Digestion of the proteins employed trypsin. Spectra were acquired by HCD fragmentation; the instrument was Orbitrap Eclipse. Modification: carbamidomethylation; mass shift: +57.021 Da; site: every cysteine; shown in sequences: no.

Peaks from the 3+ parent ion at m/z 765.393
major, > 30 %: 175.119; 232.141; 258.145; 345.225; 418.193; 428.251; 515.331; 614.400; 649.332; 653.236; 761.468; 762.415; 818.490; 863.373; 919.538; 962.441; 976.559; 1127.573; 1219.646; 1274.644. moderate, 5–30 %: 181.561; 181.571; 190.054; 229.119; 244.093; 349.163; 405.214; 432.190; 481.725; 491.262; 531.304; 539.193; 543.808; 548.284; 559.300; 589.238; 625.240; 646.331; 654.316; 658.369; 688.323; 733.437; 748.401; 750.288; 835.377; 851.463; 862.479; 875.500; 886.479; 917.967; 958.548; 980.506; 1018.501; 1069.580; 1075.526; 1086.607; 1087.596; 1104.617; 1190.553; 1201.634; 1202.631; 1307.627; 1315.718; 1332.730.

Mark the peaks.
175.119 y1 | 190.054 b1 | 229.119 internal-LD | 232.141 y2 | 244.093 internal-DQ | 345.225 y3 | 349.163 internal-PHN | 405.214 internal-TGFV | 432.190 b7 2+ | 481.725 b8 2+ | 515.331 y4 | 539.193 b4 | 543.808 y10-H2O 2+ | 559.300 internal-PHNPI | 589.238 b5-CH4SO | 614.400 y5 | 625.240 a5 | 653.236 b5 | 658.369 internal-PHNPIV | 688.323 b12 2+ | 750.288 b6 | 761.468 y6 | 818.490 y7 | 835.377 a7 | 863.373 b7 | 919.538 y8 | 958.548 y9-H2O | 962.441 b8 | 976.559 y9 | 1075.526 b9 | 1086.607 y10-H2O | 1087.596 y10-NH3 | 1104.617 y10 | 1190.553 b10 | 1201.634 y11-H2O | 1202.631 y11-H2O iso1 | 1219.646 y11 | 1332.730 y12

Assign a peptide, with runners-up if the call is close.
(ac)-M(ox)DPHNPIVLDQGTGFVK(ac)IGR
How sure: 99%

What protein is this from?
Actin-related protein 2 (ARP2, P32381), residues 1 to 20.

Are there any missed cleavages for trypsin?
Zero.